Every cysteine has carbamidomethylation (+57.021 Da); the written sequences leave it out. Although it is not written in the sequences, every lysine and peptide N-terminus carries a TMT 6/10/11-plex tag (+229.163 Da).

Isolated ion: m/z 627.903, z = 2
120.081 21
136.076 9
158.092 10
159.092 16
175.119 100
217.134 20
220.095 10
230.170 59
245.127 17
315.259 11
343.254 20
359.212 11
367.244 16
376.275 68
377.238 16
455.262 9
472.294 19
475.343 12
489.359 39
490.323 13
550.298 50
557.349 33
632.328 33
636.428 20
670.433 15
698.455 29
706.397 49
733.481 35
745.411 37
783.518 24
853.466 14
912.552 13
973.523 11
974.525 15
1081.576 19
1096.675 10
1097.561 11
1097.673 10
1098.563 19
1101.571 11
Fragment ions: 175.119 y1 | 698.455 y6 | 912.552 y8 | 343.254 b1 | 557.349 b3 | 670.433 b4 | 783.518 b5 | 158.092 y1-NH3 | 245.127 y2-NH3 | 455.262 y4-NH3 | 315.259 a1 | 230.170 whole tag
Proposed sequence: LVDLLPISR
Assignment confidence: 0.99
Runners-up: nothing close
Formula: C55[13C]4H104N13[15N]O15
Monoisotopic mass: 1253.7910 Da
Share of listed intensity explained: 36%
Backbone bonds with an ion: 5 of 8
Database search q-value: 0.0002

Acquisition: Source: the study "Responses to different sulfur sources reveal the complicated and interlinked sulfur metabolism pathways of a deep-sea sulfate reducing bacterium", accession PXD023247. Organism(s): Oceanidesulfovibrio marinus. Sample details: run type: fraction series; strain: CS1; material: cells. Proteins were proteolysed with trypsin. Instrument used: Q Exactive Plus. Fragmentation used: HCD.